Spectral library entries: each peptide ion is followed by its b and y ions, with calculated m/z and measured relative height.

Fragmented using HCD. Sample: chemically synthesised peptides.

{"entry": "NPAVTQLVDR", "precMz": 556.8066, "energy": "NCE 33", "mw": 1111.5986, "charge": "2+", "ions": [[175.119, 98, "y1"], [212.103, 85, "b2"], [283.140, 37, "b3"], [389.214, 10, "y3"], [499.785, 17, "y9(2+)"], [502.298, 23, "y4"], [630.357, 24, "y5"], [731.405, 100, "y6"], [830.473, 73, "y7"], [901.510, 58, "y8"]]}

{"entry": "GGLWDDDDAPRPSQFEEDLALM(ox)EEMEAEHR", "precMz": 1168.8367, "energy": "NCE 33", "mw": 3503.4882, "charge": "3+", "ions": [[175.119, 100, "y1"], [228.134, 57, "b3"], [312.178, 81, "y2"], [512.258, 84, "y4"], [901.383, 92, "y7"], [1280.576, 79, "y21(2+)"]]}

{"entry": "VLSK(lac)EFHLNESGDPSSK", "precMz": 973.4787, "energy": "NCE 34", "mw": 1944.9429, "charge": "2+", "ions": [[147.113, 42, "y1"], [213.160, 10, "b2"], [234.145, 18, "y2"], [321.177, 11, "y3"], [418.230, 100, "y4"], [776.419, 10, "b6"], [920.396, 17, "y9"], [1033.480, 15, "y10"], [1170.539, 21, "y11"], [1269.647, 23, "b10"], [1317.607, 23, "y12"], [1528.728, 32, "b13"]]}

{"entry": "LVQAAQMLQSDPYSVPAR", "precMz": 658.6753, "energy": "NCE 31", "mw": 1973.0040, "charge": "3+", "ions": [[172.108, 5, "y3(2+)"], [175.119, 47, "y1"], [213.160, 18, "b2"], [221.642, 1, "y4(2+)"], [246.156, 20, "y2"], [265.158, 2, "y5(2+)"], [341.218, 21, "b3"], [343.209, 41, "y3"], [346.690, 1, "y6(2+)"], [395.216, 40, "y7(2+)"], [412.255, 13, "b4"], [442.277, 14, "y4"], [452.730, 4, "y8(2+)"], [483.293, 17, "b5"], [496.246, 2, "y9(2+)"], [529.309, 36, "y5"], [560.275, 6, "y10(2+)"], [611.351, 22, "b6"], [616.817, 1, "y11(2+)"], [692.373, 27, "y6"], [742.392, 22, "b7"], [746.367, 1, "y13(2+)"], [789.425, 100, "y7"], [855.476, 5, "b8"], [881.433, 1, "y16(2+)"], [904.452, 8, "y8"], [983.534, 1, "b9"], [991.484, 19, "y9"], [1119.543, 11, "y10"], [1185.593, 1, "b11"], [1232.627, 2, "y11"], [1491.726, 1, "y13"]]}

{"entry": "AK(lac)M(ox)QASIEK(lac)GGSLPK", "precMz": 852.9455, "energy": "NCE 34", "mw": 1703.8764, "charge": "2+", "ions": [[147.113, 24, "y1"], [244.166, 100, "y2"], [272.160, 98, "b2"], [357.250, 28, "y3"], [419.196, 31, "b3"], [558.325, 49, "y6"], [758.441, 28, "y7"], [887.483, 60, "y8"], [1087.599, 81, "y10"], [1158.636, 50, "y11"], [1286.695, 37, "y12"], [1433.730, 23, "y13"]]}

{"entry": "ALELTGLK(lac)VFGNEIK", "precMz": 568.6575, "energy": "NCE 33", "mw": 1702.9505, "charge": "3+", "ions": [[147.113, 14, "y1"], [185.128, 40, "b2"], [195.123, 3, "y3(2+)"], [260.197, 14, "y2"], [314.171, 20, "b3"], [354.190, 6, "y6(2+)"], [389.239, 4, "y3"], [427.255, 4, "b4"], [449.766, 2, "b8(2+)"], [503.282, 7, "y4"], [503.782, 4, "y8(2+)"], [528.303, 6, "b5"], [560.304, 55, "y5"], [585.324, 14, "b6"], [698.408, 13, "b7"], [707.372, 100, "y6"], [806.441, 69, "y7"], [898.524, 5, "b8"], [1006.557, 22, "y8"], [1119.641, 2, "y9"], [1176.662, 9, "y10"], [1277.710, 4, "y11"]]}

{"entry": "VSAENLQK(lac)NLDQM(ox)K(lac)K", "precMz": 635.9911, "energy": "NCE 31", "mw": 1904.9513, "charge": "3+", "ions": [[147.113, 18, "y1"], [187.108, 16, "b2"], [258.145, 6, "b3"], [347.229, 14, "y2"], [369.179, 1, "y5(2+)"], [387.187, 7, "b4"], [425.721, 2, "y6(2+)"], [494.264, 5, "y3"], [501.230, 6, "b5"], [582.800, 7, "y8(2+)"], [585.312, 8, "b10(2+)"], [614.314, 17, "b6"], [622.323, 27, "y4"], [646.829, 7, "y9(2+)"], [703.371, 7, "y10(2+)"], [737.350, 28, "y5"], [742.373, 3, "b7"], [824.914, 4, "y12(2+)"], [850.434, 15, "y6"], [860.433, 3, "y13(2+)"], [942.489, 100, "b8"], [964.477, 7, "y7"], [1164.593, 2, "y8"], [1292.651, 4, "y9"]]}

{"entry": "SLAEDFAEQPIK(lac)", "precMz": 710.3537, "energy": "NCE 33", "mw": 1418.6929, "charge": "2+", "ions": [[201.123, 100, "b2"], [272.160, 20, "b3"], [401.203, 4, "b4"], [686.372, 19, "y5"], [757.409, 31, "y6"], [904.477, 27, "y7"], [1019.504, 42, "y8"], [1148.547, 30, "y9"], [1219.584, 44, "y10"]]}

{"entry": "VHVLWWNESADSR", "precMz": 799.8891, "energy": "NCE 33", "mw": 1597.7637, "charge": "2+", "ions": [[175.119, 21, "y1"], [237.135, 100, "b2"], [262.151, 39, "y2"], [336.203, 64, "b3"], [449.287, 12, "b4"], [535.247, 9, "y5"], [664.290, 4, "y6"], [750.355, 5, "y12(2+)"], [778.333, 15, "y7"], [964.412, 37, "y8"], [1150.491, 50, "y9"], [1263.575, 61, "y10"], [1362.644, 49, "y11"]]}

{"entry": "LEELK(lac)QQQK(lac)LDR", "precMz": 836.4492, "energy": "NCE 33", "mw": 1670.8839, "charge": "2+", "ions": [[175.119, 36, "y1"], [243.134, 60, "b2"], [290.146, 21, "y2"], [372.177, 54, "b3"], [403.230, 20, "y3"], [485.261, 9, "b4"], [594.323, 4, "y8(2+)"], [603.346, 25, "y4"], [650.865, 2, "y9(2+)"], [685.377, 4, "b5"], [715.386, 2, "y10(2+)"], [731.405, 30, "y5"], [813.435, 2, "b6"], [859.463, 53, "y6"], [941.494, 1, "b7"], [987.522, 100, "y7"], [1187.638, 65, "y8"], [1300.722, 27, "y9"], [1429.765, 22, "y10"], [1558.807, 3, "y11"]]}

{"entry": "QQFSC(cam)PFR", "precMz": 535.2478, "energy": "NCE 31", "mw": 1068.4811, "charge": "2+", "ions": [[175.119, 63, "y1"], [257.124, 6, "b2"], [290.139, 4, "y4(2+)"], [322.187, 9, "y2"], [404.193, 2, "b3"], [407.189, 3, "y6(2+)"], [419.240, 82, "y3"], [491.225, 6, "b4"], [579.271, 40, "y4"], [666.303, 83, "y5"], [813.371, 100, "y6"], [941.430, 8, "y7"]]}

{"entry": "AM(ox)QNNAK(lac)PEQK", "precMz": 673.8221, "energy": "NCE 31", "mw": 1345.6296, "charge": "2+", "ions": [[147.113, 7, "y1"], [219.080, 15, "b2"], [275.171, 16, "y2"], [347.138, 5, "b3"], [404.214, 3, "y3"], [461.181, 2, "b4"], [472.219, 1, "b8(2+)"], [501.267, 100, "y4"], [564.786, 1, "y9(2+)"], [575.224, 5, "b5"], [638.304, 3, "y10(2+)"], [646.261, 7, "b6"], [701.383, 16, "y5"], [772.420, 11, "y6"], [846.377, 2, "b7"], [886.463, 9, "y7"], [1000.506, 10, "y8"], [1128.564, 8, "y9"], [1275.600, 1, "y10"]]}

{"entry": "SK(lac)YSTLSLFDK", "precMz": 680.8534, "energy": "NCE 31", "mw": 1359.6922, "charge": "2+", "ions": [[147.113, 55, "y1"], [262.140, 17, "y2"], [288.155, 98, "b2"], [409.208, 27, "y3"], [412.232, 4, "y7(2+)"], [451.219, 36, "b3"], [609.324, 45, "y5"], [722.408, 18, "y6"], [823.456, 28, "y7"], [839.415, 4, "b7"], [910.488, 33, "y8"], [1073.551, 100, "y9"]]}

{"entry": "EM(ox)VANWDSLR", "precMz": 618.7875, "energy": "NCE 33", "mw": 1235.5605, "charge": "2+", "ions": [[175.119, 25, "y1"], [277.085, 35, "b2"], [288.203, 7, "y2"], [375.235, 36, "y3"], [376.154, 8, "b3"], [490.262, 31, "y4"], [676.341, 42, "y5"], [790.384, 75, "y6"], [861.421, 100, "y7"], [960.490, 74, "y8"]]}